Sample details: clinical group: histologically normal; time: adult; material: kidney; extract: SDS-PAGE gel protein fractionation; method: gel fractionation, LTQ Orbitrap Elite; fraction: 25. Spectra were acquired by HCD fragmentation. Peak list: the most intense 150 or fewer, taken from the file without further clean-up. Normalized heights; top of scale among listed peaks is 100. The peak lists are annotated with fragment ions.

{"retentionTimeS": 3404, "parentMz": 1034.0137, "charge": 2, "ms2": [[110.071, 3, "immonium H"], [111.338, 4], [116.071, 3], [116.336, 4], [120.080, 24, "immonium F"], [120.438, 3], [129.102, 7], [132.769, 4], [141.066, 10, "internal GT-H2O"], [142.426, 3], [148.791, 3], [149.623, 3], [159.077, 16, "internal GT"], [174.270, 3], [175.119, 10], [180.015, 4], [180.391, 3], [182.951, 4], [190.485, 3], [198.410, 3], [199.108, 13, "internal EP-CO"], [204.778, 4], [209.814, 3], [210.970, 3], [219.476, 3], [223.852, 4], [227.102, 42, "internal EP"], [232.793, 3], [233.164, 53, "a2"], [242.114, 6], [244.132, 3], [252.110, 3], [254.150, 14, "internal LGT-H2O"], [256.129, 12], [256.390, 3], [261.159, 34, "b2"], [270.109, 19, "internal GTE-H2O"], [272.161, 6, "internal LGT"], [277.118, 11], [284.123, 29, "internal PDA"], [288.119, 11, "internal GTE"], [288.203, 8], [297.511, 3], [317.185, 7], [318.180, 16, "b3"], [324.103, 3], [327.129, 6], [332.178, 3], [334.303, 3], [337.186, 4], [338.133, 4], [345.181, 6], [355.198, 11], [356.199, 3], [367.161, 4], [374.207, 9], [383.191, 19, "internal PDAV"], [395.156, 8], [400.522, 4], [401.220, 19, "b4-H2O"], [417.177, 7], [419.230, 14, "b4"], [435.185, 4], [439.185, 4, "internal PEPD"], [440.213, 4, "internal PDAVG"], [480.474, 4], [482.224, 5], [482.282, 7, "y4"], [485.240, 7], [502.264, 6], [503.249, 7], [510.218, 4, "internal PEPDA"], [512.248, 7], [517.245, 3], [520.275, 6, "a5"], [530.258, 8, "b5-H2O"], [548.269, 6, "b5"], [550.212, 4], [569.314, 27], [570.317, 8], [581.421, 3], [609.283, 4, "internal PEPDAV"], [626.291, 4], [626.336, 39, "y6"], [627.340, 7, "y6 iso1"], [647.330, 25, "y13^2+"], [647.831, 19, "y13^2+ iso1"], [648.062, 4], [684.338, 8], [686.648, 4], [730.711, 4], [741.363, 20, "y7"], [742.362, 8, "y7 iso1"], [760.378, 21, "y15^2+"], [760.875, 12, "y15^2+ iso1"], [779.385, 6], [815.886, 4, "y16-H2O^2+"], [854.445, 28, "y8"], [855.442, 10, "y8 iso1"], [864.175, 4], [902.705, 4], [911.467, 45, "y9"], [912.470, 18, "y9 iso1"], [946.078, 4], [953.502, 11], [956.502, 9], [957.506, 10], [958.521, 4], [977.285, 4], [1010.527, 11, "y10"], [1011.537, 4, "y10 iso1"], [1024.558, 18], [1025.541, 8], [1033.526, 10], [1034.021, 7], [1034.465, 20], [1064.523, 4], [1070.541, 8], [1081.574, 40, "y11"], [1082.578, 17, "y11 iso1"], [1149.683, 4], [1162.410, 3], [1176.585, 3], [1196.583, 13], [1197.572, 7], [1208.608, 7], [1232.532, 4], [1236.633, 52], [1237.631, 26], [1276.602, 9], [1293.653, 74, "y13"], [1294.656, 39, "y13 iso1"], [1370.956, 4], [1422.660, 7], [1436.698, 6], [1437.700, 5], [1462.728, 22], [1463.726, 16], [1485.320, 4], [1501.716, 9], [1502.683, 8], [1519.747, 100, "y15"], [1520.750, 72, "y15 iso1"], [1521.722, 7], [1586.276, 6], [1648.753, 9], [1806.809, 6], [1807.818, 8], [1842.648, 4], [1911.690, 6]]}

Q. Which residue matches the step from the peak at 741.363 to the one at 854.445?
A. The spacing of 113.082 matches leucine or isoleucine (L/I), whose residue mass is 113.084.

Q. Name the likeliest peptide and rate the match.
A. FLGTEPEPDAVGLDSGHIRG (99%)